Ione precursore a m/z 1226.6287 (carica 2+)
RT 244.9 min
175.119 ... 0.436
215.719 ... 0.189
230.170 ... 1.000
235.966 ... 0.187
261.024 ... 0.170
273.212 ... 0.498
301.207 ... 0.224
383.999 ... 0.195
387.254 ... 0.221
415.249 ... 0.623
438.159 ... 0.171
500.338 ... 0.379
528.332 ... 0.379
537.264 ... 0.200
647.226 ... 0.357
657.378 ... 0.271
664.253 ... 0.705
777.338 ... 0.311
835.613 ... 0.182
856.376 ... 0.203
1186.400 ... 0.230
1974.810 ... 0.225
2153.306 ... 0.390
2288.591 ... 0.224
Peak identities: y1+ at 175.119 | y3+ at 438.159 | y5+ at 664.253 | y6+ at 777.338 | b1+ at 301.207 | b2+ at 415.249 | b3+ at 528.332 | b4+ at 657.378 | y5-NH3+ at 647.226 | a1+ at 273.212 | a2+ at 387.254 | a3+ at 500.338 | intact tag at 230.170
Assignment: [+229.1629]-ANIENTESFTLLIIPEC[+45.9877]NR, probability 90%
PTMs: a TMT 6/10/11-plex tag on the N-terminus and methylthio (MMTS) blocking on C17 | Molecular formula: C103[13C]4H175N26[15N]O34S2 | Explained intensity: 70% | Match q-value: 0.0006 | Order not shown by the fragments: N5-I13, P15-E16, C17-N18

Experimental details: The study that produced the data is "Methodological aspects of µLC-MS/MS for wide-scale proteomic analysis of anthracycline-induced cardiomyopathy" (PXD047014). The sample was prepared from Oryctolagus cuniculus. The study tests whether microflow LC-MS/MS can replace nanoflow LC-MS/MS for deep TMT-based proteomics, applied to rabbit left ventricular myocardium from severe daunorubicin-induced cardiomyopathy. Three daunorubicin-treated and three saline control rabbits were TMT-labelled, pooled, and analysed after 1D or 2D (high-pH fractionation) separation. Recorded for this sample: strain: New Zealand White; material: left ventricular myocardium; tmt channels: daunorubicin-treated and saline control, 3 animals each. Proteins were proteolysed with trypsin. Peptides were fragmented with HCD and the spectra were recorded on Q Exactive.